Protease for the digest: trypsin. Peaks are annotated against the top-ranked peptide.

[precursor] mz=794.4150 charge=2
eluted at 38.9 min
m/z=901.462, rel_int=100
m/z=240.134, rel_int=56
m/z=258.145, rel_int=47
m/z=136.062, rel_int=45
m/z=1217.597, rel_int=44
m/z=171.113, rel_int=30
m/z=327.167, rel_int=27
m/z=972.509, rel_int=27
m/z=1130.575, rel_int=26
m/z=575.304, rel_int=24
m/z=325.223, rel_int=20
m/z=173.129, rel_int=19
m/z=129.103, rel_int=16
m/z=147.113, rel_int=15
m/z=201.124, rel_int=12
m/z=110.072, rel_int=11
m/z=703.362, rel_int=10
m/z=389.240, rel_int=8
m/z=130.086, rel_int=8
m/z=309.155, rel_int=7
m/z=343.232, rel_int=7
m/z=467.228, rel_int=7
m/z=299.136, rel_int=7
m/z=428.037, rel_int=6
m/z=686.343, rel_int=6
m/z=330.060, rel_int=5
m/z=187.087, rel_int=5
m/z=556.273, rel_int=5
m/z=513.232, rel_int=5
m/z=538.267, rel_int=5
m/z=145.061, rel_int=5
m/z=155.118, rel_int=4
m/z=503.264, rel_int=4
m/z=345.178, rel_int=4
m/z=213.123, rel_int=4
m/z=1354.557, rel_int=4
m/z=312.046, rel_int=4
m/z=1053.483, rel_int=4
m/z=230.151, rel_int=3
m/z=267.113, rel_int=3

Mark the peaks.
| m/z | ion |
|---|---|
| 147.113 | y1 +K |
| 389.240 | y3 +LE |
| 575.304 | y5 +GE |
| 703.362 | y6 +Q |
| 901.462 | y8 +PT |
| 972.509 | y9 +A |
| 1130.575 | y11 +GT |
| 1217.597 | y12 +S |
| 171.113 | b2 +IG |
| 258.145 | b3 +S |
| 129.103 | y1-H2O |
| 130.086 | y1-NH3 |
| 240.134 | b3-H2O |
| 230.151 | a3 |
| 145.061 | internal-GS |
| 173.129 | internal-SI-CO |
| 201.124 | internal-SI |
| 309.155 | internal-PTQ-H2O |
| 327.167 | internal-PTQ |
| 345.178 | internal-GSIS |
| 513.232 | internal-PTQGE |

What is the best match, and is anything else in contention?
IGSISGTAPTQGELEK
ID confidence: almost certain, 99%

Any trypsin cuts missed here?
Count: 0.

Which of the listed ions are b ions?
b2 and b3.